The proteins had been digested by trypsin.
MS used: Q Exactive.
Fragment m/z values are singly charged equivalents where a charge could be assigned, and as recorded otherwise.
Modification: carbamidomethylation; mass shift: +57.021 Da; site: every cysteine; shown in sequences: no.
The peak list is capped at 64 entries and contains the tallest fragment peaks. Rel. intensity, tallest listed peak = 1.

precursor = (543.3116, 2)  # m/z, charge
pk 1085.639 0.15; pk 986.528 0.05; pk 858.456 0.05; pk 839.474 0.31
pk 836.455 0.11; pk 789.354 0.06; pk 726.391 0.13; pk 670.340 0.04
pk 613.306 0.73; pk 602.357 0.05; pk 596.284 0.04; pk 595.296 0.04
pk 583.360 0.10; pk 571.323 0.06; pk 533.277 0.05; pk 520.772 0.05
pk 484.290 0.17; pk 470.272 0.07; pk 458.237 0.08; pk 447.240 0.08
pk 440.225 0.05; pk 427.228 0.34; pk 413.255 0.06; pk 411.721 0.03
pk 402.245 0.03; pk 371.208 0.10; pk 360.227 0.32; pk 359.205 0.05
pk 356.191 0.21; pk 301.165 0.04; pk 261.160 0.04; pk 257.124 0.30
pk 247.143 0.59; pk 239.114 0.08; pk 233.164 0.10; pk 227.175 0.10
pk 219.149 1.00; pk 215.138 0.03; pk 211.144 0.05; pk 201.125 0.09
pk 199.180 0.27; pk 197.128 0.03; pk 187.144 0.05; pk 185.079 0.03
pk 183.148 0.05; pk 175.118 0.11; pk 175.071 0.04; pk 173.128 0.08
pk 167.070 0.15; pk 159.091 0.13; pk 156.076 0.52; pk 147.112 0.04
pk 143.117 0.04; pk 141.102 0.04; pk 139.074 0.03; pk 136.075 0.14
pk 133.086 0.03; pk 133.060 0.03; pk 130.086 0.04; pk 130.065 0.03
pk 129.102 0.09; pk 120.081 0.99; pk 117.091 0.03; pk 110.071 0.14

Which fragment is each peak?
| m/z | ion |
|---|---|
| 156.076 | y1 +H |
| 257.124 | y2 +T |
| 356.191 | y3 +V |
| 427.228 | y4 +A |
| 613.306 | y5 +W |
| 726.391 | y6 +I |
| 839.474 | y7 +L |
| 247.143 | b2 +VF |
| 360.227 | b3 +L |
| 239.114 | y2-18 |
| 595.296 | y5-18 |
| 219.149 | a2 |
| 199.180 | int LI-28 |
| 227.175 | int LI |
| 233.164 | int FL-28 |
| 261.160 | int FL |
| 371.208 | int IWA |
| 413.255 | int LIW |
| 458.237 | int WAVT |
| 470.272 | int IWAV |
| 484.290 | int LIWA |
| 110.071 | imm H |
| 120.081 | imm F |
| 159.091 | imm W |

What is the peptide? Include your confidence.
VFLIWAVTH
Confidence: firm

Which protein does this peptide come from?
Very-long-chain (3R)-3-hydroxyacyl-CoA dehydratase 2 (HACD2, Q6Y1H2), residues 115 to 123.